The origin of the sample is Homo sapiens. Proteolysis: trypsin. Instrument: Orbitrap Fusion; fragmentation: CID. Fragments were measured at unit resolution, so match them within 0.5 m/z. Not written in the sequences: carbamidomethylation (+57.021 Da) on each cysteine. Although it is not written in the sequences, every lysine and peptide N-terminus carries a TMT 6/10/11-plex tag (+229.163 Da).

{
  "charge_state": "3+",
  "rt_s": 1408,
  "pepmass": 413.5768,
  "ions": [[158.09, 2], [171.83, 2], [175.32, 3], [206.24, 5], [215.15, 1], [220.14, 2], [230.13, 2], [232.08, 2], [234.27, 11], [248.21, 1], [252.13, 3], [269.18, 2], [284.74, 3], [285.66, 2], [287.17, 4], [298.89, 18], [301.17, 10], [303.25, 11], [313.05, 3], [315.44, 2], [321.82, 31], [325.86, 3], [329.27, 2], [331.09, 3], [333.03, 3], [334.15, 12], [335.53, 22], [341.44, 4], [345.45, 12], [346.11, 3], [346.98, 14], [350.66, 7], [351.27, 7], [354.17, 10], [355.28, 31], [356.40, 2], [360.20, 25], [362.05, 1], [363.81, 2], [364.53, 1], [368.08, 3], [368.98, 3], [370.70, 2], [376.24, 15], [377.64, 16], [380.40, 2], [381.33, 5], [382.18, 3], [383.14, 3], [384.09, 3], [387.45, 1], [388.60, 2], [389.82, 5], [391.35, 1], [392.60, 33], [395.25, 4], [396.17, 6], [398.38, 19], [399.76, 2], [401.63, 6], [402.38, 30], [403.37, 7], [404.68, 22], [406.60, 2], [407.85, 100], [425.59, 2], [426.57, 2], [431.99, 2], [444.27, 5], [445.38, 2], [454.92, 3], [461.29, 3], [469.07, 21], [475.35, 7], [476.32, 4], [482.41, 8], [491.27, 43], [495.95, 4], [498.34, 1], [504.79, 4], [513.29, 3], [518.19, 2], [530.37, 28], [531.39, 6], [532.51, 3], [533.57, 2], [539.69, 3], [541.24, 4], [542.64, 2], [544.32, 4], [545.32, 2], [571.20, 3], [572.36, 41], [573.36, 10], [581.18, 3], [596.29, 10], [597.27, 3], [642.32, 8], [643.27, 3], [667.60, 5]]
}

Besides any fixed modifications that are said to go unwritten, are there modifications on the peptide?
No, none.

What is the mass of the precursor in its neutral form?
1237.709 Da [(m/z − 1.00728) × 3].

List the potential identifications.
1) TLQHNLAGR | 0.95

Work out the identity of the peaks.
303.25: y3
334.15: y6++
355.28: b4++
398.38: y7++
407.85: precursor-H2O+++
444.27: b2
445.38: b2 iso1
469.07: b6++
530.37: y5
531.39: y5 iso1
572.36: b3
573.36: b3 iso1

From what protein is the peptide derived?
UDP-sugar transporter protein SLC35A5 (SLC35A5, Q9BS91), residues 170 to 178.

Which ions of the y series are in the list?
y3, y5, y6 and y7.

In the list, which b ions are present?
b2, b3, b4 and b6.